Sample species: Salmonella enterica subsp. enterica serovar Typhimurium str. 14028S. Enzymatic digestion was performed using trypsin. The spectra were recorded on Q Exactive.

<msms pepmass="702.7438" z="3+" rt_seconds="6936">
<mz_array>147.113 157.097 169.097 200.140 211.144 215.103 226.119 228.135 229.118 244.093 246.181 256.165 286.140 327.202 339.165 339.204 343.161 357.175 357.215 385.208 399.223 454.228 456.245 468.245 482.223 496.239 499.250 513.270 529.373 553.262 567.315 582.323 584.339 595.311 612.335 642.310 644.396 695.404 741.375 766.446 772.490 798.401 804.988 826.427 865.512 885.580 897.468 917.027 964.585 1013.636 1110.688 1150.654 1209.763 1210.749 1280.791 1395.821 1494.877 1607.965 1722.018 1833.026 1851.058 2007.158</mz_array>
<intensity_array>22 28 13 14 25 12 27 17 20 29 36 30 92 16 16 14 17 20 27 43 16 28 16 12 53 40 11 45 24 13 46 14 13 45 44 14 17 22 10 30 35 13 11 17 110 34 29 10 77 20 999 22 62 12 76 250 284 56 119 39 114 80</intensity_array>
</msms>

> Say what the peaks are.
147.113 [y1+], 246.181 [y2+], 529.373 [y5+], 644.396 [y6+], 772.490 [y7+], 885.580 [y8+], 1013.636 [y9+], 1110.688 [y10+], 1209.763 [y11+], 1280.791 [y12+], 1395.821 [y13+], 1494.877 [y14+], 1607.965 [y15+], 1722.018 [y16+], 1851.058 [y17+], 2007.158 [y19+], 157.097 [b2+], 256.165 [b3+], 385.208 [b4+], 499.250 [b5+], 612.335 [b6+], 826.427 [b8+], 897.468 [b9+], 917.027 [y17-H2O++], 482.223 [b5-NH3+], 595.311 [b6-NH3+], 357.215 [a4+], 584.339 [a6+], 200.140 [int NL-CO], 215.103 [int VD], 226.119 [int PQ], 228.135 [int NL], 229.118 [int VE], 244.093 [int EN], 286.140 [int GVE], 327.202 [int NLV], 339.165 [int ENL-H2O], 339.204 [int PQL], 343.161 [int VEN], 357.175 [int ENL], 399.223 [int LVDA], 456.245 [int VENL], 582.323 [int PQLKD], 695.404 [int PQLKDI]

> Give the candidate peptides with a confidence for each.
#1 VGVENLVDAVPQLKDIAVVK - 0.99

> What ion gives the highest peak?
The peak at m/z 1110.688 is the ion y10+, which here means the last 10 residues (PQLKDIAVVK), charge 1+.

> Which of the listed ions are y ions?
y1, y2, y5, y6, y7, y8, y9, y10, y11, y12, y13, y14, y15, y16, y17 and y19.